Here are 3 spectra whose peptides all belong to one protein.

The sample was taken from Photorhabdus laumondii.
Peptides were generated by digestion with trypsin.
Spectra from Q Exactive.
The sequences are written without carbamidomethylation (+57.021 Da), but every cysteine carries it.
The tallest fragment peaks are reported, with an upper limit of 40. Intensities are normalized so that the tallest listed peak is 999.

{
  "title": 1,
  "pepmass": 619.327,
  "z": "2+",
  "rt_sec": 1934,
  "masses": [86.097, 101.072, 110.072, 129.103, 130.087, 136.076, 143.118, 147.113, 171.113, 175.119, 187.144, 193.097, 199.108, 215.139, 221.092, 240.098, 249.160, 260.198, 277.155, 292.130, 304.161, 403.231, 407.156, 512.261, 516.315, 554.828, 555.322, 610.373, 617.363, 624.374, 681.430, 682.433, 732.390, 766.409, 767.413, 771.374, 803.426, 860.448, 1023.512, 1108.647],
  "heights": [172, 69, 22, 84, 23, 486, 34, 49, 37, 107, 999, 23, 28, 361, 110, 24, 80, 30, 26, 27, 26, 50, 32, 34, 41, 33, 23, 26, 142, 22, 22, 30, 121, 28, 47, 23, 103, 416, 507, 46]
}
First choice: TLYGADTIVER, 0.99
Assigned peaks: 86.097 imm(L/I), 136.076 imm(Y), 175.119 y1, 187.144 a2, 193.097 internal YG-CO, 215.139 b2, 221.092 internal YG, 249.160 internal LY-CO, 277.155 internal LY, 292.130 internal YGA, 304.161 y2, 403.231 y3, 407.156 internal YGAD, 512.261 y9(2+), 516.315 y4, 617.363 y5, 732.390 y6, 803.426 y7, 860.448 y8, 1023.512 y9

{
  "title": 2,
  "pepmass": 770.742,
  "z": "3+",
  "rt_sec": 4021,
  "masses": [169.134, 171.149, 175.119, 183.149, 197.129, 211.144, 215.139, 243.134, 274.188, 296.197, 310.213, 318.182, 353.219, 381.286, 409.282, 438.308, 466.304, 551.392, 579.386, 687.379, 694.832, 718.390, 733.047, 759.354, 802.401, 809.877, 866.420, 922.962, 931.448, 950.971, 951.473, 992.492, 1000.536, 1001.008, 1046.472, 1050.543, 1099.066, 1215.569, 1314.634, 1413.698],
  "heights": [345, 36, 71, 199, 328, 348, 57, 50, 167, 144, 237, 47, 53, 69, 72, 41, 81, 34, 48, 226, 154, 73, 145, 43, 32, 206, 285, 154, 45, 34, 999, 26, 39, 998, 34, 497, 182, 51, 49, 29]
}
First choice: LPVVGLITEWRDEDGNLEVR, 0.99
Assigned peaks: 169.134 internal PV-CO, 175.119 y1, 183.149 a2, 197.129 internal PV, 211.144 b2, 215.139 internal IT, 243.134 internal LE, 274.188 y2, 296.197 internal PVV, 310.213 b3, 353.219 internal PVVG, 381.286 a4, 409.282 b4, 438.308 a5, 466.304 b5, 551.392 a6, 579.386 b6, 687.379 y6, 694.832 y11(2+), 733.047 y19(3+), 759.354 y12(2+), 802.401 y7, 809.877 y13(2+), 866.420 y14(2+), 922.962 y15(2+), 931.448 y8, 951.473 y16(2+), 992.492 y17-NH3(2+), 1001.008 y17(2+), 1046.472 y9, 1050.543 y18(2+), 1099.066 y19(2+)

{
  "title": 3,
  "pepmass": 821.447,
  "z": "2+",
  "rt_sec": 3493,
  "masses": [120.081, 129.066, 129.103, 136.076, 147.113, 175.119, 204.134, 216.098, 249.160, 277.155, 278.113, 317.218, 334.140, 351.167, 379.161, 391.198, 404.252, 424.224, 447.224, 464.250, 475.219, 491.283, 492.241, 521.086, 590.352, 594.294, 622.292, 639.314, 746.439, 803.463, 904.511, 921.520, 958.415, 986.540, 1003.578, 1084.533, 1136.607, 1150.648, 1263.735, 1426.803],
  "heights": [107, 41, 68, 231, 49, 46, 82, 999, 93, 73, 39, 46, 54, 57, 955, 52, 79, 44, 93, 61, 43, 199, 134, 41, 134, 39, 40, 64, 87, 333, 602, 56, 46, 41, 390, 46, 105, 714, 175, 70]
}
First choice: TNYIFVTGGVVSSLGK, 0.99
Assigned peaks: 120.081 imm(F), 129.103 y1-H2O, 136.076 imm(Y), 147.113 y1, 204.134 y2, 216.098 b2, 249.160 internal YI-CO, 277.155 internal YI, 278.113 internal NY, 317.218 y3, 351.167 a3, 379.161 b3, 391.198 internal NYI, 404.252 y4, 424.224 internal YIF, 464.250 a4, 475.219 b4-NH3, 491.283 y5, 492.241 b4, 590.352 y6, 622.292 b5-NH3, 639.314 b5, 746.439 y8, 803.463 y9, 904.511 y10, 1003.578 y11, 1150.648 y12, 1263.735 y13, 1426.803 y14

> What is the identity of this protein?
CTP synthase (pyrG, Q7N836).

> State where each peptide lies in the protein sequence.
TNYIFVTGGVVSSLGK (3-18), LPVVGLITEWRDEDGNLEVR (410-429), TLYGADTIVER (456-466).

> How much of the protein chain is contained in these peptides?
47/545 residues (9%).